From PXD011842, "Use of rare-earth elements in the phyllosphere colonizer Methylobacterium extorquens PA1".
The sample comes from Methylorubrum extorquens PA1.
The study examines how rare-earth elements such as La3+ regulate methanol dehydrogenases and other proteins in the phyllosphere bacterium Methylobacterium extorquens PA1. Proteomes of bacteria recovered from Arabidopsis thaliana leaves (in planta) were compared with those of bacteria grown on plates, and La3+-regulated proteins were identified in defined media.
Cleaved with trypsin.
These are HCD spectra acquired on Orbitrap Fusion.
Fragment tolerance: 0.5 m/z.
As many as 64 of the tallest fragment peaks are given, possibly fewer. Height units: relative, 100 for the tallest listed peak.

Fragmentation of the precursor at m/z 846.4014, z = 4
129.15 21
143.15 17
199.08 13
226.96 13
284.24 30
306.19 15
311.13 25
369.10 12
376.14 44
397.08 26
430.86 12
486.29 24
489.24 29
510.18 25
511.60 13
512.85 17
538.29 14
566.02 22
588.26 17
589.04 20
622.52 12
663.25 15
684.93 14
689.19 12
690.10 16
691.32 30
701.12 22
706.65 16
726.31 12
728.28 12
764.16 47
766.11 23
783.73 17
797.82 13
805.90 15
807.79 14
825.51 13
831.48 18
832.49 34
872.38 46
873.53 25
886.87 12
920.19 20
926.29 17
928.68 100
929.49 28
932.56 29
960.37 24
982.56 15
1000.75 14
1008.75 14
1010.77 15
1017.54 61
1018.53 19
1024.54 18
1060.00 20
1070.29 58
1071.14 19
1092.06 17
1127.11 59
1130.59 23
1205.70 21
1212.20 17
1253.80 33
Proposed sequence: HSMGPGAQGKGDGSGAMTDLPEGILGENEVLSNR as its M+1 isotope
Posterior probability: 0.55
Lower-ranked matches: HSMGPGAQ(+0.98)GKGDGSGAMTDLPEGILGENEVLSNR 0.10
Precursor neutral mass: 3381.576 Da (M+1 peak)
Fragment annotation, assuming the first: 928.68 (y17++ or b20++); 1017.54 (y9); 1070.29 (b23++ or b33+++); 764.16 (b17++ or y14++); 376.14 (y3); 284.24 (b6++); 489.24 (y4); 510.18 (b5); 960.37 (y8); 1130.59 (y10); 1018.53 (y9 isotope); 831.48 (y7); 588.26 (y5); 622.52 (y11++)